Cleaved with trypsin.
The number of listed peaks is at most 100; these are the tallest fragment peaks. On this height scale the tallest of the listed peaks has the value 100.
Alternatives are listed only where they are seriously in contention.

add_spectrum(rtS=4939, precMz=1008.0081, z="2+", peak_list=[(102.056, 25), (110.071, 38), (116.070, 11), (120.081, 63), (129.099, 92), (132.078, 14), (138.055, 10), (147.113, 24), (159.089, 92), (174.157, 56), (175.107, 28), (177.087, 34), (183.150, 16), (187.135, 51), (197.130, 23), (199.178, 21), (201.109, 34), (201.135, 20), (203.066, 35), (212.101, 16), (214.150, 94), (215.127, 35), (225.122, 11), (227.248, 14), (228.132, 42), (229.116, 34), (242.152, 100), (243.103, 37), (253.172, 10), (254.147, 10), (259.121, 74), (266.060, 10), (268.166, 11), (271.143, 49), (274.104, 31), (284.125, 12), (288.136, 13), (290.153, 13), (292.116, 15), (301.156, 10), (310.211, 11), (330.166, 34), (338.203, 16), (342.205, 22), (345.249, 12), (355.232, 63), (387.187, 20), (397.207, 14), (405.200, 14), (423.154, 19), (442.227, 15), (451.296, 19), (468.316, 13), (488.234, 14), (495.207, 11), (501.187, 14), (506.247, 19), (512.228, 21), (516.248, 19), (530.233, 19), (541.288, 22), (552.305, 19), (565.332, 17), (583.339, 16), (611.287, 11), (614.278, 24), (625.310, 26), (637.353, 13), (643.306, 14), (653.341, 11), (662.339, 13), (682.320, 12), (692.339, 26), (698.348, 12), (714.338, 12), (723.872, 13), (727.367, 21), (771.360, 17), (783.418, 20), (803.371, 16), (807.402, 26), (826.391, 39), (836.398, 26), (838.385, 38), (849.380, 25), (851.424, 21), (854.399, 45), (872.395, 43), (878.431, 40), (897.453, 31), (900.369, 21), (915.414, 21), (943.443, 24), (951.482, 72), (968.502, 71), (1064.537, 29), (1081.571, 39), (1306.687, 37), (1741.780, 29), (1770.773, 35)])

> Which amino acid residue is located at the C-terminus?
Alanine, symbol A.

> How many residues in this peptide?
Residues: 18.

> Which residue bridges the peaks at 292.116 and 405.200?
Gap of 113.084 observed, consistent with residue mass 113.084 for leucine or isoleucine (L/I).

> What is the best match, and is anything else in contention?
QIIIDAENALNQWTLDSA, probability 99%

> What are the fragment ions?
immonium E (102.056) | immonium W (159.089) | y2 (177.087) | b2-NH3 (225.122) | b2 (242.152) | y3-H2O (274.104) | y3 (292.116) | int. TLD (330.166) | b3-NH3 (338.203) | b3 (355.232) | y4-H2O (387.187) | y4 (405.200) | b4-NH3 (451.296) | b4 (468.316) | y5-H2O (488.234) | y5 (506.247) | int. NQWT (530.233) | b5-H2O (565.332) | b5 (583.339) | b6-NH3 (637.353) | y6 (692.339) | b7 (783.418) | y7-NH3 (803.371) | b8 (897.453) | b9-NH3 (951.482) | b9 (968.502) | b10 (1081.571) | b12-NH3 (1306.687)

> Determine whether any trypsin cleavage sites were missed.
It has none.

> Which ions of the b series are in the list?
b2, b3, b4, b5, b7, b8, b9 and b10.